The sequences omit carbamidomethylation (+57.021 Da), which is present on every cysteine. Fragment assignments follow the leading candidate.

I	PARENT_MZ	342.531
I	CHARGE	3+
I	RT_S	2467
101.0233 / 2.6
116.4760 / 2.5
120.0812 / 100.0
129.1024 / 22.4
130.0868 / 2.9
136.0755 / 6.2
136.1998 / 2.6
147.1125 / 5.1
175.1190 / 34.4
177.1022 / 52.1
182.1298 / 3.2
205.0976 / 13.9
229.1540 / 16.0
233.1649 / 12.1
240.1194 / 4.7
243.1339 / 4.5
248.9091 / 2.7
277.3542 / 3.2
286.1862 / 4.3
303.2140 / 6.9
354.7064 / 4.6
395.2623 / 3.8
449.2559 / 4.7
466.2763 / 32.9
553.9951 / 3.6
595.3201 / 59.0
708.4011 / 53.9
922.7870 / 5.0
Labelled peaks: [(120.0812, "immonium F"), (136.0755, "immonium Y"), (175.1190, "y(1)"), (177.1022, "internal GF-28"), (205.0976, "internal GF"), (243.1339, "internal LE"), (286.1862, "y(2)-17"), (303.2140, "y(2)"), (354.7064, "y(5)^2"), (449.2559, "y(3)-17"), (466.2763, "y(3)"), (595.3201, "y(4)"), (708.4011, "y(5)")]
Candidate sequences:
* IGFLEYKR (prob. 99%)
PTMs: none
Formula: C49H76N12O12
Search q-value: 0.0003
Order not shown by the fragments: I1-F3

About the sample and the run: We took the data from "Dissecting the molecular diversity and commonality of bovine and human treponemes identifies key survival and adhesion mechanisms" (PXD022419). The sample: material: cell pellet. The enzyme used for digestion was trypsin. Measurements were performed with Q Exactive as the instrument.